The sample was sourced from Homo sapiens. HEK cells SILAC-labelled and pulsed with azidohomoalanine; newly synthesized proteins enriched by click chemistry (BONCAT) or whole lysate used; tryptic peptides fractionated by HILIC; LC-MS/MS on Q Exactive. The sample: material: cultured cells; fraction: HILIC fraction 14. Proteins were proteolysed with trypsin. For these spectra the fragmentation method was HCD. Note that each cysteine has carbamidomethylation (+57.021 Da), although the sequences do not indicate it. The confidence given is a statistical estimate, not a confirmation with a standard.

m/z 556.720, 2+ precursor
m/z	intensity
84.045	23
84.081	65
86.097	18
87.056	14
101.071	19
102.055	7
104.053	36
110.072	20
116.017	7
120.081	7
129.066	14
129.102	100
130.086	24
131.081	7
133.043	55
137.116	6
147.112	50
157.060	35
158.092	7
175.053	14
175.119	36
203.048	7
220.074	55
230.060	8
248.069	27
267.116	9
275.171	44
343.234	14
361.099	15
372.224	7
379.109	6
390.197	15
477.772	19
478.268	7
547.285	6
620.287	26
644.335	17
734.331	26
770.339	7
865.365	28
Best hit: CSMNTEDGAK [almost certain]
Modifications: only the fixed ones; Molecular formula: C41H69N13O19S2; Theoretical neutral mass: 1111.4274 Da; Explained intensity: 73%; Source protein: (E3-independent) E2 ubiquitin-conjugating enzyme (UBE2O, Q9C0C9); Order not shown by the fragments: C1-S2, T5-E6, G8-A9
Labelled peaks: 84.045 immonium E-H2O, 84.081 immonium K-NH3, 87.056 immonium N, 101.071 internal GA-CO, 102.055 immonium E, 104.053 immonium M, 129.066 internal GA, 129.102 y1-H2O, 130.086 y1-NH3, 133.043 a1, 147.112 y1, 220.074 a2, 230.060 b2-H2O, 248.069 b2, 275.171 y3, 361.099 b3-H2O, 379.109 b3, 390.197 y4, 620.287 y6, 734.331 y7, 865.365 y8